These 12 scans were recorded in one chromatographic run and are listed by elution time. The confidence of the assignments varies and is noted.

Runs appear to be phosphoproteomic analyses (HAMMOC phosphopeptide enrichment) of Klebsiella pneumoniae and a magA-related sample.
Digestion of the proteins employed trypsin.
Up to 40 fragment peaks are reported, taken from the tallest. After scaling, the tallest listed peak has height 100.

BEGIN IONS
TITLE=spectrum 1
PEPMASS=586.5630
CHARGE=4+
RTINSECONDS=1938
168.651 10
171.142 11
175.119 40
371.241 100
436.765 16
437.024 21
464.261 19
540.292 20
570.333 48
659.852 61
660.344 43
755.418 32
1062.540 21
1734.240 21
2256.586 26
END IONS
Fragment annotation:
ion	m/z
y3	371.24
b11 2+	659.85
y5	570.33
y1	175.12
y7	755.42
Candidates:
* LRADEVQLHQQQAAGQAQPVR - fairly confident
Calculated mass: 2342.2203 Da
Precursor mass error: +1.1 ppm

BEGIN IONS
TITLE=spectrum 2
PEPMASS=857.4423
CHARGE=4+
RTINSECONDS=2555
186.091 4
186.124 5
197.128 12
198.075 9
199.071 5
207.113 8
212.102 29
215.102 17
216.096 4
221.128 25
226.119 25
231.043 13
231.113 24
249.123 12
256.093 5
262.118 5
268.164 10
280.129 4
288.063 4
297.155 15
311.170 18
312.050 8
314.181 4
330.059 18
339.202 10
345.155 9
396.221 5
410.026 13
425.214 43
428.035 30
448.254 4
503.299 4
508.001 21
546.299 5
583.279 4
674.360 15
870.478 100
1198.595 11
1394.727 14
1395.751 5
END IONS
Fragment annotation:
ion	m/z
y8	870.48
int. PQAQ	425.21
int. APQ	297.16
y6	674.36
y13	1394.73
y11	1198.60
int. APV	268.16
int. QPI	339.20
int. PVAQ	396.22
y5	546.30
b6	583.28
Candidates:
* SAPQAQPIQPM[+15.9949]QTQTIQPAPVAQEPVQTVNGR - tentative

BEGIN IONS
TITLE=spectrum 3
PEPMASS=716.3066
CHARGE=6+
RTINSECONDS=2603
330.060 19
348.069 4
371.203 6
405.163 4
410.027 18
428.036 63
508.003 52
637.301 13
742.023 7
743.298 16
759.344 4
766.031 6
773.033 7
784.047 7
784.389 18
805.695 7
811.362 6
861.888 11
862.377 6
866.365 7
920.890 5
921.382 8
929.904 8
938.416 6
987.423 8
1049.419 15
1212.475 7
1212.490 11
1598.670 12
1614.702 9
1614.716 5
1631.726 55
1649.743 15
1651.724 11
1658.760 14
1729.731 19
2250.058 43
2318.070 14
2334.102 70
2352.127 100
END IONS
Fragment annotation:
ion	m/z
b14-H2O	1631.73
y13	1729.73
y11 2+	743.30
b14	1649.74
y8	1049.42
y5	637.30
y12	1598.67
y9	1212.49
y14-NH3 2+	921.38
y14 2+	929.90
b17-NH3 2+	987.42
b16 2+	938.42
y3	371.20
y14-H2O 2+	920.89
int. MLC[+57.0215]	405.16
b13-H2O 2+	759.34
Candidates:
* ELTVHHIDHDHSNNPEDGSNWEMLC[+57.0215]LYC[+57.0215]HDHEHSK - fairly confident
Calculated mass: 4291.7919 Da
Precursor mass error: +0.9 ppm

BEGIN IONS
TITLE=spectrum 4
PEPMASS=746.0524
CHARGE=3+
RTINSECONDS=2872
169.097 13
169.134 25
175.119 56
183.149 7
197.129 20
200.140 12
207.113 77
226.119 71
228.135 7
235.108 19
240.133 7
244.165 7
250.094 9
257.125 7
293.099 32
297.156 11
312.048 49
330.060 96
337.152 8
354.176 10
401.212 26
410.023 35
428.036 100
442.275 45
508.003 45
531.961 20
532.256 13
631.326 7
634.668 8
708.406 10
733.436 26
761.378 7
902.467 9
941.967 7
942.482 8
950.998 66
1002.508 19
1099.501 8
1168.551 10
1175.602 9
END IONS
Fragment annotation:
ion	m/z
a2	207.11
y16 2+	951.00
y1	175.12
y4	442.28
y6	733.44
b2	235.11
y10	1175.60
y15 2+	902.47
y16-NH3 2+	942.48
Candidates:
* SFTPLFRPDTPEDYKPVAR - fairly confident
Calculated mass: 2235.1324 Da
Precursor mass error: +1.3 ppm

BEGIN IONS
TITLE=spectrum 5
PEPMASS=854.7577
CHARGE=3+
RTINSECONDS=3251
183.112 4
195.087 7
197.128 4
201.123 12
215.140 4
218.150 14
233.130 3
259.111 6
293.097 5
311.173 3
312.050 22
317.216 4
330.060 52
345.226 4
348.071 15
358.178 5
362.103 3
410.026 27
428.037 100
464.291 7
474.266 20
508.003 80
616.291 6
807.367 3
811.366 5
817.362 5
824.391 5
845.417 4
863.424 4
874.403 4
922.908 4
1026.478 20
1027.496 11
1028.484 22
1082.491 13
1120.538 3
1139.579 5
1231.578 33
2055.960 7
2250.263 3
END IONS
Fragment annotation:
ion	m/z
b9	1026.48
y2	218.15
y9	1082.49
y2-NH3	201.12
y4	464.29
b10	1139.58
y3	317.22
b8-H2O	845.42
b8	863.42
Candidates:
* TKIEGNYGYILEVNC[+57.0215]QTDFVAK - fairly confident
Calculated mass: 2561.2472 Da
Precursor mass error: +1.6 ppm

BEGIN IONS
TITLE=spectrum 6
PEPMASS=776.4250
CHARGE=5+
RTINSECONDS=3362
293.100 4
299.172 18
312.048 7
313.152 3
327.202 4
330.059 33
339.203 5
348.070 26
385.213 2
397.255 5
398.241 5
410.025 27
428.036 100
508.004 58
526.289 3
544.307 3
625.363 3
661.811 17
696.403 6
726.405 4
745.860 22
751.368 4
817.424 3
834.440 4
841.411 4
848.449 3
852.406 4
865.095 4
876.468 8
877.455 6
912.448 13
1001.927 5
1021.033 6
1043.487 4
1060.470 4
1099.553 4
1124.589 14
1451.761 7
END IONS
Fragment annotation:
ion	m/z
b3	299.17
y7	876.47
y12	1451.76
b8	696.40
y3	397.26
y12 2+	726.41
b6	526.29
b7	625.36
Candidates:
* AVQLGGVALGTTQVINSKTPLQSYPLDIHHVQDHLK - tentative

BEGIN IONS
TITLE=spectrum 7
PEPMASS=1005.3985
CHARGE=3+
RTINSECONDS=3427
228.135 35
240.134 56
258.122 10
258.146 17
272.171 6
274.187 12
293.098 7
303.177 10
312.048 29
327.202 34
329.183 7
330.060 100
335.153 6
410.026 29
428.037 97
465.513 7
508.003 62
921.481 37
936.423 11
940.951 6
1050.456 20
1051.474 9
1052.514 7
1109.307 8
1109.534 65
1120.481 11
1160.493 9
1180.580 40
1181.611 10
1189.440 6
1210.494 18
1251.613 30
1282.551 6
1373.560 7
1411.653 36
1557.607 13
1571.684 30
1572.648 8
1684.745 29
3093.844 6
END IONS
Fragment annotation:
ion	m/z
y2	335.15
Candidates:
* MVAWFYEGC[+57.0215]GHC[+57.0215]EYC[+57.0215]NTGNETLC[+57.0215]R - tentative
Another precursor seems to contribute: NIVLC[+57.0215]C[+57.0215]AAGMSTSMLVQR [z=2] - b2 228.14, y2 303.18, b3 327.20, y8 921.48, y11 1180.58, y12 1251.61, y13 1411.65, y14 1571.68

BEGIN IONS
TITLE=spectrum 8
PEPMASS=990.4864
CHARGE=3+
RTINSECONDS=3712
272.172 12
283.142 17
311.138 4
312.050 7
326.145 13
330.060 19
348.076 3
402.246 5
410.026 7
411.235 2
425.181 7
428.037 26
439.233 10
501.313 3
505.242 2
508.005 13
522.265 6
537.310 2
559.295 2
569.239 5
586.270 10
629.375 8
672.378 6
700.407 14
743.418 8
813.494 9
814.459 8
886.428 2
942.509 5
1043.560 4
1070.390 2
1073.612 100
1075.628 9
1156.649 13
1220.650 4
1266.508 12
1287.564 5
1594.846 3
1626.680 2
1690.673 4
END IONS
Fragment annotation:
ion	m/z
y11	1156.65
y8	814.46
y7	743.42
y6	672.38
b11	1287.56
y9	942.51
y10	1043.56
y5	559.30
Candidates:
* TLLMDEQDHGFPVSGDALTQAAIQAANR - fairly confident
Calculated mass: 2968.4349 Da
Precursor mass error: +0.8 ppm

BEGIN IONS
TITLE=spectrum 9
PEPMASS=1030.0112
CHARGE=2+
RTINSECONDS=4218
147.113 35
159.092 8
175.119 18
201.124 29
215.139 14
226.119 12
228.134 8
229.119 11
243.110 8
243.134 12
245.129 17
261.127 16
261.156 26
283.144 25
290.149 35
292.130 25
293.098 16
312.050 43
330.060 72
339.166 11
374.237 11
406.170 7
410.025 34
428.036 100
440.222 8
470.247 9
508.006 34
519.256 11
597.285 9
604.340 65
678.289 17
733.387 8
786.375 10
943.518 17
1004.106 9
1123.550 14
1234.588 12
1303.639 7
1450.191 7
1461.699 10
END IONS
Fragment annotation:
ion	m/z
y5	604.34
b3	290.15
y1	147.11
y2	261.16
b6-NH3	678.29
y9	1123.55
y10-NH3	1234.59
y3	374.24
int. YQNL	519.26
y12-NH3	1461.70
y6	733.39
int. YQN	406.17
Candidates:
* AAFYQNLQNYLETELNK - fairly confident
Calculated mass: 2058.0058 Da
Precursor mass error: +1.0 ppm

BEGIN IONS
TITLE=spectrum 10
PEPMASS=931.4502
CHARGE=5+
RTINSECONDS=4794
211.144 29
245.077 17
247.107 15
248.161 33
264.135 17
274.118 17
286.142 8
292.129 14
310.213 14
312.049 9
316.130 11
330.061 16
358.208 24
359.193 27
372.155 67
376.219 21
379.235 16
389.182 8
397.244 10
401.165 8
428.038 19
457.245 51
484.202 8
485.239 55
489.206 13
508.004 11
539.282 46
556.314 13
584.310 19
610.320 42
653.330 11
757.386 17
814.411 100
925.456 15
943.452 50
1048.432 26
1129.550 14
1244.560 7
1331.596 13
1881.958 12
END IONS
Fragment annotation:
ion	m/z
b9	1048.43
b8 2+	489.21
y16	1881.96
Candidates:
* HMEHDAQQALIQDIEQAIDQVTPC[+57.0215]PPVNDHDAMLLQQYLK - tentative

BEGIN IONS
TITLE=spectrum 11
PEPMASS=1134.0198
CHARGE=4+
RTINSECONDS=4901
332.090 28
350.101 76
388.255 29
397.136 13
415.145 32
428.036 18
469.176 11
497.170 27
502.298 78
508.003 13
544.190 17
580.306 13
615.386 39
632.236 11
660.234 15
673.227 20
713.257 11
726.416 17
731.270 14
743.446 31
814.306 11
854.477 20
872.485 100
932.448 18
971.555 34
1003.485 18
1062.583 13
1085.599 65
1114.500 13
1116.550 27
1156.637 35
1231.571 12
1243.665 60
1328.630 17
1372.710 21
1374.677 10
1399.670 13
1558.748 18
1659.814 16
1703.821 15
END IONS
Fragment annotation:
ion	m/z
y7	872.49
y4	502.30
b3	350.10
y9	1085.60
y11	1243.67
y5	615.39
y10	1156.64
y8	971.56
int. PDSD	415.15
y6	743.45
y3	388.26
b3-H2O	332.09
b4	497.17
y12	1372.71
y7-H2O	854.48
y6-NH3	726.42
int. PDSDE	544.19
b5	660.23
y15	1703.82
b6	731.27
a4	469.18
b6-H2O	713.26
b7-H2O	814.31
a5	632.24
Candidates:
* DSM[+15.9949]FYATLEEAIDAAREEFLANNPDSDEESANVEQLNIQK - fairly confident
Calculated mass: 4532.0449 Da
Precursor mass error: +1.1 ppm

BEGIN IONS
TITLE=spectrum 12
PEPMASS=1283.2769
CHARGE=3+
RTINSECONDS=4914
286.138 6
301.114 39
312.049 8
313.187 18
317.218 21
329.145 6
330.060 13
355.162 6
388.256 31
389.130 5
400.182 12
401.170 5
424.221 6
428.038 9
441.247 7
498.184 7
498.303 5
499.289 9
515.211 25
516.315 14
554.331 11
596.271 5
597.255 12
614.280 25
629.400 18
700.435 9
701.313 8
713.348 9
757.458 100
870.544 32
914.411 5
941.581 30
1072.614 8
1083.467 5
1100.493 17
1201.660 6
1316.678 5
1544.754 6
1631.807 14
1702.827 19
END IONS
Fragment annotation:
ion	m/z
y8	757.46
b3	301.11
y9	870.54
y4	388.26
y10	941.58
b6	614.28
b5	515.21
y3	317.22
y17	1702.83
y6	629.40
int. IQA	313.19
b10	1100.49
y5	516.32
y16	1631.81
b4	400.18
b6-NH3	597.26
y7	700.44
b7	713.35
y5-NH3	499.29
y11	1072.61
b5-NH3	498.18
int. DAV	286.14
y12	1201.66
y15	1544.75
y13	1316.68
int. SGED	389.13
b6-H2O	596.27
int. DAVD	401.17
b9	914.41
b10-NH3	1083.47
Candidates:
* NDAVDVVSNWMTSGEDIQAIASNNDEMAIGALQALGK - confident
Calculated mass: 3846.8040 Da
Precursor mass error: +1.3 ppm